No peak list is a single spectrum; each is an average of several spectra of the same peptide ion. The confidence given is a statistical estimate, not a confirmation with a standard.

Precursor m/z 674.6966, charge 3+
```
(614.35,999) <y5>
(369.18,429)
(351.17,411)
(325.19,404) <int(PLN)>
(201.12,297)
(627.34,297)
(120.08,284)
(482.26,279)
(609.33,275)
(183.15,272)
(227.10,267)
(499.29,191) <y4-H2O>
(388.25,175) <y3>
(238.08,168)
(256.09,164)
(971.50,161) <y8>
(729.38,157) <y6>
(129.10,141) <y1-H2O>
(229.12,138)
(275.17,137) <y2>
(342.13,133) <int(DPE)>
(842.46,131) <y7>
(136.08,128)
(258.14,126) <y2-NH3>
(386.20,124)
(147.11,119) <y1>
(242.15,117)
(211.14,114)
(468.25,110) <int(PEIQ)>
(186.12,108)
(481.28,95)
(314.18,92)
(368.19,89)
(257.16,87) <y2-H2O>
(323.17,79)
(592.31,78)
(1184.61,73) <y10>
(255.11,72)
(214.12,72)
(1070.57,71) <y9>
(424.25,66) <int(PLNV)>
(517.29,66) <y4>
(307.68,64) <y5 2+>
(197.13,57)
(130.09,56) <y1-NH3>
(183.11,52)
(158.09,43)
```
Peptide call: NESLLAPLNVELDPEIQK (prob. 0.99)
Molecular formula: C89H148N22O31 | Monoisotopic mass: 2021.0681 Da | Share of listed intensity explained: 43% | From protein: Keratin, type II cytoskeletal 71 (KRT71, Q3SY84) | Residues: 108-125 | Order not fixed by the main ion series: N1-L8

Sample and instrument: Sample from Homo sapiens. Method used for fragmentation: HCD.